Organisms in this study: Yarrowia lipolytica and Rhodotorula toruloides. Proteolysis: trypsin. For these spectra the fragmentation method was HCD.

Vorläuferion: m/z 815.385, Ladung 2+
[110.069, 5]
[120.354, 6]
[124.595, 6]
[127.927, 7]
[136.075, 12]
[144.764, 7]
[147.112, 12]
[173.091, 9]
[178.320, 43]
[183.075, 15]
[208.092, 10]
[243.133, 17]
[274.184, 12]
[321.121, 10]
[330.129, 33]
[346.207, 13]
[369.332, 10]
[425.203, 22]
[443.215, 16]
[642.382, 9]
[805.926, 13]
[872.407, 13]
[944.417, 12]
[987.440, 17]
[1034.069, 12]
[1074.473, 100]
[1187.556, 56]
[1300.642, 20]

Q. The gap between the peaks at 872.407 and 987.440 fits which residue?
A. The two peaks differ by 115.033; this matches aspartate (D), residue mass 115.027.

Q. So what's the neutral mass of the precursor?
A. 1628.755 Da, calculated as (m/z − 1.00728) × 2.

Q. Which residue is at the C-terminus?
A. Lysine, i.e. K.

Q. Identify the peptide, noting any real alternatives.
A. EAELLSDEYYAAQK (99%)

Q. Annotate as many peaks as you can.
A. [(147.11, "y1"), (346.21, "y3"), (872.41, "y7"), (987.44, "y8"), (1074.47, "y9"), (1187.56, "y10"), (1300.64, "y11"), (330.13, "b3"), (443.22, "b4"), (183.08, "b2-18"), (425.20, "b4-18"), (173.09, "a2"), (243.13, "internal EL"), (136.08, "imm Y")]

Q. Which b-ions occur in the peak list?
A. b3 and b4.

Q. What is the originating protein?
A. RHTO0S14e01486g1_1 (RHTO0S_14e01486g, A0A061BBG3, Rhodotorula toruloides), residues 1322 to 1335; the same sequence is also encoded elsewhere (other genes: 3).

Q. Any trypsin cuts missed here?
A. No, none.

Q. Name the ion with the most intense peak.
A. Identity of m/z 1074.473: y9 - the last 9 residues (SDEYYAAQK), charge 1+.